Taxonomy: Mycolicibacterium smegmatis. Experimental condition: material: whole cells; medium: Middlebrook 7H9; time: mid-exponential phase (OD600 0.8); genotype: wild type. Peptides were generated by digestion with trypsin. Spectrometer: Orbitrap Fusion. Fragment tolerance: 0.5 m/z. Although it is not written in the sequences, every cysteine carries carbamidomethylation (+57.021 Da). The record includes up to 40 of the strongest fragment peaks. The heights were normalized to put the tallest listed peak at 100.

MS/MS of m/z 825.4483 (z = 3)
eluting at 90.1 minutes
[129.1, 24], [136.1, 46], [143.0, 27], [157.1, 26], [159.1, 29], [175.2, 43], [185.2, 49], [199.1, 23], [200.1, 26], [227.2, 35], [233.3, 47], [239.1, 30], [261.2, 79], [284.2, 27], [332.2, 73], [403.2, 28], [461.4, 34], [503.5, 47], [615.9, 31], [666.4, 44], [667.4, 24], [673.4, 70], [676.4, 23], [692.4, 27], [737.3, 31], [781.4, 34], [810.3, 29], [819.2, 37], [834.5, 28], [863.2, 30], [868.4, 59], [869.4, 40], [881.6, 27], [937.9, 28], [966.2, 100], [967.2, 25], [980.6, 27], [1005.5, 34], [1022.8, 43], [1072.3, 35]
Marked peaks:
175.2  y1
673.4  y5
810.3  y6
881.6  y7
980.6  y8
615.9  y10^2+
937.9  y17^2+
966.2  y18^2+
1022.8  y19^2+
1072.3  y20^2+
261.2  b2
332.2  b3
157.1  y1-H2O
233.3  a2
159.1  Imm-W
Rank 1: LFAVLGSSLALGDHLVAHPQSWR 99%
Modified residues: none | Formula: C114H176N32O30 | Calculated monoisotopic mass: 2473.3230 Da | Matched intensity: 45% | Bonds covered: 11 of 22 | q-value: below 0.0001 | Protein: Bifunctional glutamine synthetase adenylyltransferase/adenylyl-removing enzyme (glnE, A0R082) | Protein positions: 88-110 | Measured neutral mass: 2473.323 Da